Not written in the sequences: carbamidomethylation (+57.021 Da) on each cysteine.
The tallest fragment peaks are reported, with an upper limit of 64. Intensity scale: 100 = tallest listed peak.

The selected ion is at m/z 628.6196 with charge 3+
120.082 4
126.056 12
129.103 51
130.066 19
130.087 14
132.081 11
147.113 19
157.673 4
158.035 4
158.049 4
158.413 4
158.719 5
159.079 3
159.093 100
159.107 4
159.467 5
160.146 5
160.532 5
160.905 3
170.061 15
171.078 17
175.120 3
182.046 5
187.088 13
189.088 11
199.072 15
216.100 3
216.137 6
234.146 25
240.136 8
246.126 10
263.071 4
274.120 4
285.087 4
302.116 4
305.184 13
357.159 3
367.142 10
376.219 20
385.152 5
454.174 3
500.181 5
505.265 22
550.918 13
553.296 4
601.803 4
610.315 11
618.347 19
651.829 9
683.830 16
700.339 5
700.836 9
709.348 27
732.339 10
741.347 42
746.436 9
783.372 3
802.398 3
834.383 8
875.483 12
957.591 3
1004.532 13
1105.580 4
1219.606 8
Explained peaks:
y1 +K 147.11
y2 +S 234.15
y3 +A 305.18
y4 +A 376.22
y5 +E 505.27
y6 +I 618.35
y7 +K 746.44
y8 +E 875.48
y9 +E 1004.53
y10 +T 1105.58
y10 2+ 553.30
y11 +N 1219.61
y11 2+ 610.32
y12 2+ +M[+15.9949] 683.83
y13 2+ +D 741.35
y14 2+ +W 834.38
y1-H2O 129.10
y1-NH3 130.09
y2-H2O 216.14
y11-NH3 2+ 601.80
y12-CH4SO 2+ 651.83
y13-CH4SO 2+ 709.35
y13-H2O 2+ 732.34
b2-H2O 199.07
b3-H2O 385.15
b4-H2O 500.18
a2 189.09
int NT 216.10
int SW-CO 246.13
int DM[+15.9949] 263.07
int SW 274.12
int WD 302.12
imm. W 159.09
Call: ESWDM[+15.9949]NTEEKIEAASK
Confidence: high
Also possible: none
Calculated monoisotopic mass: 1882.8255 Da | Share of listed intensity explained: 71% | Backbone bonds with an ion: 14 of 15 | Observed mass: 1882.837 Da

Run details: The sample originates from Arabidopsis thaliana. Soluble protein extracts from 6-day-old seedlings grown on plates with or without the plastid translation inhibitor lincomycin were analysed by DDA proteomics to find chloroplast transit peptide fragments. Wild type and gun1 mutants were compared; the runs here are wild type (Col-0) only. Sample conditions: strain: Col-0; genotype: wild type; material: seedlings (cotyledons); treatment: lincomycin; time: 6 days after sowing; extract: soluble protein fraction. The proteins underwent trypsin digestion. Analysis was carried out on Q Exactive.